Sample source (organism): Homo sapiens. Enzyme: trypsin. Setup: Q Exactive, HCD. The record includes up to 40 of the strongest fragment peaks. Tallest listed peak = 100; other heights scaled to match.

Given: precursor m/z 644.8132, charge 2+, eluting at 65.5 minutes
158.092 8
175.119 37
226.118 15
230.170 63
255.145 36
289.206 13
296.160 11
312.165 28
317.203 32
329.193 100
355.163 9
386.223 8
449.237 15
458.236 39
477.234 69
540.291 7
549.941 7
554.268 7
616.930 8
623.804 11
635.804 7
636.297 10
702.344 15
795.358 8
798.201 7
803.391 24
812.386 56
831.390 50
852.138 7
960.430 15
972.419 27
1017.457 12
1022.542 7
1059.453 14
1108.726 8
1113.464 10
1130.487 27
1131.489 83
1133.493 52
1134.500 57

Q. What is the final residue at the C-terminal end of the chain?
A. Arginine (R)

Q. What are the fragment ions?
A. y1 +R 175.119 | y3 +GP 329.193 | y4 +E 458.236 | y7 +PQE 812.386 | y8 +C(cam) 972.419 | b1 +(tmt)-S 317.203 | b2 +C(cam) 477.234 | b4 +PQ 702.344 | b5 +E 831.390 | b6 +E 960.430 | b7 +G 1017.457 | y1-NH3 158.092 | y2-NH3 255.145 | y3-NH3 312.165 | y7-NH3 795.358 | a1 289.206 | a2 449.237 | a5 803.391 | precursor-H2O++ 635.804 | precursor-NH3++ 636.297 | PQ internal 226.118 | PQE internal 355.163 | tag ion 230.170

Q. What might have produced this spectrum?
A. (tmt)-SC(cam)PQEEGPR
P(correct): 99%
Competing matches: none in contention

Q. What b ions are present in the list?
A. b1, b2, b4, b5, b6 and b7.

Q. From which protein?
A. Smoothelin (SMTN, P53814), residues 409 to 417.

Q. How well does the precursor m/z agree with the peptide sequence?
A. Calc. m/z 644.8113, error +3.0 ppm.

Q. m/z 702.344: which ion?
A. m/z 702.344 is b4: the first 4 residues (SCPQ), charge 1+.